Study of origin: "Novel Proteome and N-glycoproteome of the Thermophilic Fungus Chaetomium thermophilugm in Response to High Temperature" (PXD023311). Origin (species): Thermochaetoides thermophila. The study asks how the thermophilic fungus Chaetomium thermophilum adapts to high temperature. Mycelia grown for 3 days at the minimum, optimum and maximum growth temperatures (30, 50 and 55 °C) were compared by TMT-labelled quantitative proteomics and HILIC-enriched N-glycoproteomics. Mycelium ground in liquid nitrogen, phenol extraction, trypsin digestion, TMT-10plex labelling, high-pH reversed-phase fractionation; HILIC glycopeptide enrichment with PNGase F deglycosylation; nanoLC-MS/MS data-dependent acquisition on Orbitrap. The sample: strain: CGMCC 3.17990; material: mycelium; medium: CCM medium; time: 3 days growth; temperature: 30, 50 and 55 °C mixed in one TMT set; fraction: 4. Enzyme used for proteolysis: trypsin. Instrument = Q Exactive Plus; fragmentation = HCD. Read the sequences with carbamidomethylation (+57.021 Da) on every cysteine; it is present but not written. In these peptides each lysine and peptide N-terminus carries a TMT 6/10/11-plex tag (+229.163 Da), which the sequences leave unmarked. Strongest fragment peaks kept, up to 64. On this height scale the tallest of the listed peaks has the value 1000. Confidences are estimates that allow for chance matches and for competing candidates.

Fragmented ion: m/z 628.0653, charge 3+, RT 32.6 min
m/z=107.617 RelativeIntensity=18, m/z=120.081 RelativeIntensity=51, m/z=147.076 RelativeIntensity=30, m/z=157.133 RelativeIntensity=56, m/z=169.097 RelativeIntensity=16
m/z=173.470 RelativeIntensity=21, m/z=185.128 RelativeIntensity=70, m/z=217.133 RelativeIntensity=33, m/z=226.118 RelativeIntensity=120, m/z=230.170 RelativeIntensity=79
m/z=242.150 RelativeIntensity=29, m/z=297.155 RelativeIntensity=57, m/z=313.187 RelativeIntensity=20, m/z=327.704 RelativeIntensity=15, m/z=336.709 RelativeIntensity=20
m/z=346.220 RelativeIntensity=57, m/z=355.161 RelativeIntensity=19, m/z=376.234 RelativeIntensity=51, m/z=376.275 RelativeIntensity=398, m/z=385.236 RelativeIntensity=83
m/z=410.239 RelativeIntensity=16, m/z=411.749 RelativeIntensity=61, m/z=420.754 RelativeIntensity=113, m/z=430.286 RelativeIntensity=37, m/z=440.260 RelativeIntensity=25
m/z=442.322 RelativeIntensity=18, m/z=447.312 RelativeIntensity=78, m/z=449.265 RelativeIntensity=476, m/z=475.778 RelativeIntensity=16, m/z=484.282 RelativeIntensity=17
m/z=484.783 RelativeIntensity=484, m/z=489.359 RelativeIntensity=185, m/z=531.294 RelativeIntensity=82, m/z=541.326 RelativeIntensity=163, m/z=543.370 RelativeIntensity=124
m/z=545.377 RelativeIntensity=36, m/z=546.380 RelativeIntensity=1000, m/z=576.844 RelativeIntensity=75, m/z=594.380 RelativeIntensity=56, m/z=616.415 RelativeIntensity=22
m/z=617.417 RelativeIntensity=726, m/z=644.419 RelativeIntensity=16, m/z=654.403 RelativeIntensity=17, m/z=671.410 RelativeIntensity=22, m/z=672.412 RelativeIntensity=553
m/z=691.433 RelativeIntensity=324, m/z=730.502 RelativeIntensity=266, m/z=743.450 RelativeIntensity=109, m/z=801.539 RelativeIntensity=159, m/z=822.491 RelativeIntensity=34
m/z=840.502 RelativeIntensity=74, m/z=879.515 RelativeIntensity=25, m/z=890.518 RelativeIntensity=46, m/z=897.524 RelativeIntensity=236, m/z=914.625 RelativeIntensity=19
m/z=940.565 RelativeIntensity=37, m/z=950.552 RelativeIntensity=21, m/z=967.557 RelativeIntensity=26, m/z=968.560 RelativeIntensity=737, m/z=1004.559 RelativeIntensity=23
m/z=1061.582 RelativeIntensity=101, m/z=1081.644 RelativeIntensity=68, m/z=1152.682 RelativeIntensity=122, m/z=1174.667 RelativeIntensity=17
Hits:
- SIIEPAGALAIAGLK (prob. 0.99)
Molecular formula: C81[13C]8H154N18[15N]2O23
Intensity explained: 66%
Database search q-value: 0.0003
From protein: Threonine dehydratase (CTHT_0048140, G0SAX5)
Residues: 345-359
Taxon: Chaetomium thermophilum
Observed mass: 1881.174 Da
Annotation:
546.380 y3
968.560 b8
617.417 y4
672.412 b4
376.275 y1
730.502 y5
897.524 b7
489.359 y2
801.539 y6
543.370 b3
1152.682 b10
226.118 int PAG
230.170 whole tag
840.502 b6
185.128 int AL
1081.644 b9
297.155 int PAGA
157.133 int AL-CO
430.286 b2
940.565 a8
822.491 b6-H2O
242.150 int GAL
879.515 b7-H2O
950.552 b8-H2O
313.187 int AGAL
355.161 int EPAG
914.625 y7
654.403 b4-H2O
169.097 int PA
410.239 int PAGAL
644.419 a4